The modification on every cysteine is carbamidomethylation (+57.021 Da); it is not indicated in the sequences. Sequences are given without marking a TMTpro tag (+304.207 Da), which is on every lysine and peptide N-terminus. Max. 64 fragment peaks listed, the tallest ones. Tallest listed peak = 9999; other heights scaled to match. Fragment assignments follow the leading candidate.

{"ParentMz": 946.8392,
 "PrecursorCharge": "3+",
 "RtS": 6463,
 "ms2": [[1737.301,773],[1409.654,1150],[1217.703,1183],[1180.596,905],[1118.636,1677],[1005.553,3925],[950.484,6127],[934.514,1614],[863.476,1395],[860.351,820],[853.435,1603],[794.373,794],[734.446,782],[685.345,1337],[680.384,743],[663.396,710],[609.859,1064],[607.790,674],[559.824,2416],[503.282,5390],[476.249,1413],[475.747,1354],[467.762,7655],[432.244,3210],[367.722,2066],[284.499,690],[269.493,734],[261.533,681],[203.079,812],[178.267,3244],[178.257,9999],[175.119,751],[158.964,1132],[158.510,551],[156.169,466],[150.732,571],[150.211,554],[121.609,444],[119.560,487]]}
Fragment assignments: y1 175.119, y5 685.345, y7 853.435, y8 950.484, y8++ 475.747, y13 1409.654, b4 663.396, b5 734.446, b6 863.476, b7 934.514, b8 1005.553, b9 1118.636, b10 1217.703, y8++ iso1 476.249
Possible identities: {"LSSAAEAAIVVLDDSAAPPAPFEHR": "very strong, 99%"}
Modified residues: only the fixed ones
Formula: C120[13C]7H201N31[15N]2O40
Calculated monoisotopic mass: 2837.4884 Da
Precursor mass error: +2.6 ppm
Bonds covered: 12 of 24
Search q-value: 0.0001
Observed mass: 2837.496 Da
Residues whose order the peaks leave open: L1-A4, V11-L12, D13-A17, P19-A20, P21-H24

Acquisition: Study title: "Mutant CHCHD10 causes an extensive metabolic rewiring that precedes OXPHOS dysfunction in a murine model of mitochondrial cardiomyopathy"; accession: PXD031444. Organism of origin: Mus musculus. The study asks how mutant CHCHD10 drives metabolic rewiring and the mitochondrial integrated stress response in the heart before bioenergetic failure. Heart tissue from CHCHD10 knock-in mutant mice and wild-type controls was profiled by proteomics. Proteins were subjected to digestion with trypsin. The instrument in this experiment was Orbitrap Fusion Lumos; ions were fragmented by HCD.